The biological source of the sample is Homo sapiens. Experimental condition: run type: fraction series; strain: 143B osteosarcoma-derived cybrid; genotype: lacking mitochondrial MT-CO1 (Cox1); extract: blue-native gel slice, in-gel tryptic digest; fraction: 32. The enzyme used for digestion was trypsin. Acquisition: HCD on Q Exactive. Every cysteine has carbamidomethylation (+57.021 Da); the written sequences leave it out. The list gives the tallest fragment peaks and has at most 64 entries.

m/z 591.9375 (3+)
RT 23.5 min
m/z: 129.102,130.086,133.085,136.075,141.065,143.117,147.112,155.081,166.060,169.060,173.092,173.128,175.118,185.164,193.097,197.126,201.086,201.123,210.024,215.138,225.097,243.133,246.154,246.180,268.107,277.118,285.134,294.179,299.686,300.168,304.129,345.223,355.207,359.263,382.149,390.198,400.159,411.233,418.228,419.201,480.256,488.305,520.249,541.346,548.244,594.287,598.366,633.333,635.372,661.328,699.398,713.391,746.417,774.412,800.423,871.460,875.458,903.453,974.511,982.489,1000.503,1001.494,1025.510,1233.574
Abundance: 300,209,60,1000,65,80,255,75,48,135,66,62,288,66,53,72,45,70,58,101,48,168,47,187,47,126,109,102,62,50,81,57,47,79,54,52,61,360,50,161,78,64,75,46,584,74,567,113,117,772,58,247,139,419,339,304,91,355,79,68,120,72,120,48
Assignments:
y1 +K	147.112
y2 +V	246.180
y3 +I	359.263
y4 +E	488.305
y5 +F	635.372
y9	1025.510
y1-H2O	129.102
y1-NH3	130.086
b2-H2O	169.060
FEI internal	390.198
DFH internal	400.159
Imm-Y	136.075
Call: EGYDFHSSSEFEIVK [90%]
PTMs: none
Error: +0.7 ppm
From protein: Alpha-centractin (ACTR1A, P61163)
Position in protein: 201-215
Taxon: Homo sapiens
Measured neutral mass: 1772.791 Da